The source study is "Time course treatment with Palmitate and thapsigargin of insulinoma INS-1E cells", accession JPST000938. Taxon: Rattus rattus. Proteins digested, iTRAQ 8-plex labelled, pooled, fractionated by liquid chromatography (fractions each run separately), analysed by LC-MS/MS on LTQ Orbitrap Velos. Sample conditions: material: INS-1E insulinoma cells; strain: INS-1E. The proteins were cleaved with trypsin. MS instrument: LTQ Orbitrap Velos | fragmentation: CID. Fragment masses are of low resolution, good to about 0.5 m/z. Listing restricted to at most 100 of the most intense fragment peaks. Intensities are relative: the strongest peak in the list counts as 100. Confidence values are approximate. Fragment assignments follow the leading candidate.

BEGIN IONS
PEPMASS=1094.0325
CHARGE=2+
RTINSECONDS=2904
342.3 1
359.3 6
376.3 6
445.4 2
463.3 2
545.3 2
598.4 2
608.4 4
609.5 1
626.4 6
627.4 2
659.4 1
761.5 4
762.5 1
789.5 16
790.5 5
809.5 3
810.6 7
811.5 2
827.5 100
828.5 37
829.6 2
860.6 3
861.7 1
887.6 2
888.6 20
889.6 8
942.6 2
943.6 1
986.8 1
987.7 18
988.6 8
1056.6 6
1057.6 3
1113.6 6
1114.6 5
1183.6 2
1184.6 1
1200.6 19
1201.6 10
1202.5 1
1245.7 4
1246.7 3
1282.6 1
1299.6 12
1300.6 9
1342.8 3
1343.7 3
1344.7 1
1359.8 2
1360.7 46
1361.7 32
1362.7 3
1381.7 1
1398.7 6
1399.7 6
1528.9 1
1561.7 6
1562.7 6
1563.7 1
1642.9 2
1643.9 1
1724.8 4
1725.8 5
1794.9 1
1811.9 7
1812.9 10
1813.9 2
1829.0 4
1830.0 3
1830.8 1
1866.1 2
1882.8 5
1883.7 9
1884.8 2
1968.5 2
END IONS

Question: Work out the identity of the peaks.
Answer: 359.3 (y3 +PSR) | 545.3 (y5 +GE) | 659.4 (y6 +N) | 827.5 (y8 +PA) | 1200.6 (y12) | 1299.6 (y13 +V) | 1398.7 (y14 +V) | 1561.7 (y15 +Y) | 1724.8 (y16 +Y) | 376.3 (b1 +[+304.2054]-A) | 463.3 (b2 +S) | 626.4 (b3 +Y) | 789.5 (b4 +Y) | 888.6 (b5 +V) | 987.7 (b6 +V) | 1245.7 (b9 +SGN) | 1360.7 (b10 +D) | 1528.9 (b12 +PA) | 1642.9 (b13 +N) | 1829.0 (b15 +GE) | 809.5 (y8-H2O) | 1183.6 (y12-NH3) | 445.4 (b2-H2O) | 608.4 (b3-H2O) | 1342.8 (b10-H2O) | 1343.7 (b10-NH3) | 598.4 (a3) | 761.5 (a4) | 860.6 (a5) | 609.5 (b3-H2O iso1) | 627.4 (b3 iso1) | 790.5 (b4 iso1) | 828.5 (y8 iso1) | 889.6 (b5 iso1) | 988.6 (b6 iso1) | 1184.6 (y12-NH3 iso1) | 1201.6 (y12 iso1) | 1246.7 (b9 iso1) | 1300.6 (y13 iso1) | 1344.7 (b10-NH3 iso1) | 1361.7 (b10 iso1) | 1399.7 (y14 iso1) | 1562.7 (y15 iso1) | 1643.9 (b13 iso1) | 1830.0 (b15 iso1)

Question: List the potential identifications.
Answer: [+304.2054]-ASYYVVSGNDPANGEPSR
ID confidence: confident, 99%
Not ruled out: none

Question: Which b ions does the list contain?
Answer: b1, b2, b3, b4, b5, b6, b9, b10, b12, b13 and b15.